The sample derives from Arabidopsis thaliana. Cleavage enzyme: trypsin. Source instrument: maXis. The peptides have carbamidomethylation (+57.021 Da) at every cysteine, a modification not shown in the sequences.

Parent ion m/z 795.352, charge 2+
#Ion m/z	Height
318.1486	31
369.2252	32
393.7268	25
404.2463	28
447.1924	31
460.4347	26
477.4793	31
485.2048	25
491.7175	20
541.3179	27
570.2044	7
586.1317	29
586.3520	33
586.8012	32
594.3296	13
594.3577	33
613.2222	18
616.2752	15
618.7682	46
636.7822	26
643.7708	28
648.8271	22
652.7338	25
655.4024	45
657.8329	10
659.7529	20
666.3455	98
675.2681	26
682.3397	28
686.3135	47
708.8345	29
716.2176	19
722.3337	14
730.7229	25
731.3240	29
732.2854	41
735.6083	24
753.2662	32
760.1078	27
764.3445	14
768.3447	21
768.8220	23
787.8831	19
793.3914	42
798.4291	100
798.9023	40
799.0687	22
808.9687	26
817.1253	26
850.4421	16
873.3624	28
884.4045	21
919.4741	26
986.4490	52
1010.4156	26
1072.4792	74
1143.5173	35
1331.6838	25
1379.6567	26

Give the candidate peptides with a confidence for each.
#1 SMVEASTSDYDKEK: near certain

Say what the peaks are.
404.2463 y3, 682.3397 y5, 884.4045 y7, 1072.4792 y9, 1143.5173 y10, 636.7822 y11^2, 686.3135 y12^2, 318.1486 b3, 447.1924 b4